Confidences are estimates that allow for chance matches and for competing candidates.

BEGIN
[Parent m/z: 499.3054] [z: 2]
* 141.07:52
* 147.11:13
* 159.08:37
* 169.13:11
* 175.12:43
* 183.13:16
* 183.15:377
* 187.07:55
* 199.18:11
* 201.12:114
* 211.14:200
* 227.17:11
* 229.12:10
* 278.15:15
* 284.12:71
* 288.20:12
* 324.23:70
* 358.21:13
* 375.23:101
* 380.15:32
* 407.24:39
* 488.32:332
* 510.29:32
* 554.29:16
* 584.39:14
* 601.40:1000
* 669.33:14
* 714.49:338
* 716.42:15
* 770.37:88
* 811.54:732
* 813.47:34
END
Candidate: (ac)-EKPLTVLR
Confidence: 80%
Other possibilities: EK(ac)PLTVLR (prob. 5%)
Too few site-determining ions to place the modification firmly.
Measured neutral mass: 996.596 Da
Annotation under the best match:
175.12  y1
288.20  y2
488.32  y4
601.40  y5
510.29  b4

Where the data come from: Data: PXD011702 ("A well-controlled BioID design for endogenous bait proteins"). The analysed material came from Homo sapiens. Cleaved with trypsin. Acquired on Q Exactive. Where isotope peaks gave a fragment's charge, it was converted to its singly charged m/z.